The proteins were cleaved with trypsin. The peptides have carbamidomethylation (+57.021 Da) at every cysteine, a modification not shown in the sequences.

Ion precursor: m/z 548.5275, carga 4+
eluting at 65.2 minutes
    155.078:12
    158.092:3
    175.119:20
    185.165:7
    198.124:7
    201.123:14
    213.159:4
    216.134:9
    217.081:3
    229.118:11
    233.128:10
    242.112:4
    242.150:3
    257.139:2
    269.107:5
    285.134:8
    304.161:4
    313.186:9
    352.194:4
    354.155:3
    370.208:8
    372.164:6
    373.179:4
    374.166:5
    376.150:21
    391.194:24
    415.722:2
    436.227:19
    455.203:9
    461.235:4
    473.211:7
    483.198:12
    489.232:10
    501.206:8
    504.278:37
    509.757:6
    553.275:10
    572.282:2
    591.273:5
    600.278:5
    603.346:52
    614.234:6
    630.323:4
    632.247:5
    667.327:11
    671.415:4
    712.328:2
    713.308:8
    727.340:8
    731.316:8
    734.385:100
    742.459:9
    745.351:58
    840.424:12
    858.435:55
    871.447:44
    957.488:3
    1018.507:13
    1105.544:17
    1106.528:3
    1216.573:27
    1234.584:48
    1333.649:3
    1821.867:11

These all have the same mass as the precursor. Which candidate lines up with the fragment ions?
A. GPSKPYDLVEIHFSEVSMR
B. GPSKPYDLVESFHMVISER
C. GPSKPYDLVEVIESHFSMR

B, namely GPSKPYDLVESFHMVISER. The counts of b and y ions that match are 14 for A, 22 for B and 14 for C.

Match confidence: 99%
Peaks accounted for: 158.092 (y1-NH3), 175.119 (y1), 185.165 (LV-CO internal), 198.124 (SK-H2O internal), 201.123 (IS internal), 213.159 (LV internal), 216.134 (SK internal), 217.081 (ES internal), 229.118 (DL internal), 242.112 (b3), 257.139 (FH-CO internal), 269.107 (HM internal), 285.134 (FH internal), 304.161 (y2), 313.186 (PSK internal), 352.194 (b4-H2O), 354.155 (SFH-H2O internal), 370.208 (b4), 372.164 (SFH internal), 373.179 (b7(2+)), 374.166 (y3-NH3), 376.150 (PYD internal), 391.194 (y3), 436.227 (y7(2+)), 489.232 (PYDL internal), 501.206 (ESFH internal), 504.278 (y4), 509.757 (y8(2+)), 553.275 (y9(2+)), 603.346 (y5), 630.323 (b6), 667.327 (y11(2+)), 727.340 (b7-H2O), 734.385 (y6), 745.351 (b7), 840.424 (b8-H2O), 858.435 (b8), 871.447 (y7), 1018.507 (y8), 1105.544 (y9), 1216.573 (y10-H2O), 1234.584 (y10), 1333.649 (y11), 1821.867 (y15)